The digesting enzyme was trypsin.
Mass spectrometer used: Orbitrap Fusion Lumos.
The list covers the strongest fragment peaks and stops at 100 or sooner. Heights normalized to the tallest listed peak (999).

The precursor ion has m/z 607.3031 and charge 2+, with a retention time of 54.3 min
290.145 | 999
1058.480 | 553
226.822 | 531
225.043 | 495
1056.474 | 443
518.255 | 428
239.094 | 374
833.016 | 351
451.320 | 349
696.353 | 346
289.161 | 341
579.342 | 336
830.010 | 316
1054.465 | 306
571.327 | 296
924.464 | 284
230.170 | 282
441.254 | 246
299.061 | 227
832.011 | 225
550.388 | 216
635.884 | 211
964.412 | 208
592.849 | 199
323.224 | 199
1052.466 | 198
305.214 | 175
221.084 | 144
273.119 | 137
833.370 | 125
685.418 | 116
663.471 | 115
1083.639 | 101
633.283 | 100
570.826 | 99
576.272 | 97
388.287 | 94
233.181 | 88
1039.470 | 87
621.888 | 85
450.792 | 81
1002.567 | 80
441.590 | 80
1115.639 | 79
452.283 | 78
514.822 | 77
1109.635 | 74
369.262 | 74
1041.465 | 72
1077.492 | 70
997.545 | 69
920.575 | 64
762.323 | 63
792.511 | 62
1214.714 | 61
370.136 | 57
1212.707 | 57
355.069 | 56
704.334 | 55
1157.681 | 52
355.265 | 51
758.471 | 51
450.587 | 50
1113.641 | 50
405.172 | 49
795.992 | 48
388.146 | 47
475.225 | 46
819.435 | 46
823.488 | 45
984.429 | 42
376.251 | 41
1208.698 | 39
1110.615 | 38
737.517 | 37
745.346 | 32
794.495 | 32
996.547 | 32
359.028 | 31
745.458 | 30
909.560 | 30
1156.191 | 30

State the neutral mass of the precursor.
It is 1212.592 Da, since (m/z − 1.00728) × 2 gives that value.

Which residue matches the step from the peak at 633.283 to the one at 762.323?
Between the peaks lies a gap of 129.040, matching glutamate (E), for which the residue mass is 129.043.

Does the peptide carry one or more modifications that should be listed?
Yes, it has a TMTpro tag on the N-terminus.

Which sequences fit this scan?
1. (+304.21)-FEDLDDR [high]

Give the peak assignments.
290.145 [y2], 518.255 [y4], 696.353 [b3], 924.464 [b5], 305.214 [cleaved tag], 273.119 [y2-NH3], 633.283 [y5], 452.283 [b1], 762.323 [y6], 405.172 [y3], 388.146 [y3-NH3]
Probably co-isolated: (+304.21)-K(+304.21)YQEIVK(+304.21) [z=3] - 451.320 [y1], 550.388 [y2], 663.471 [y3], 792.511 [y4], 920.575 [y5], 1083.639 [y6], 1157.681 [b4]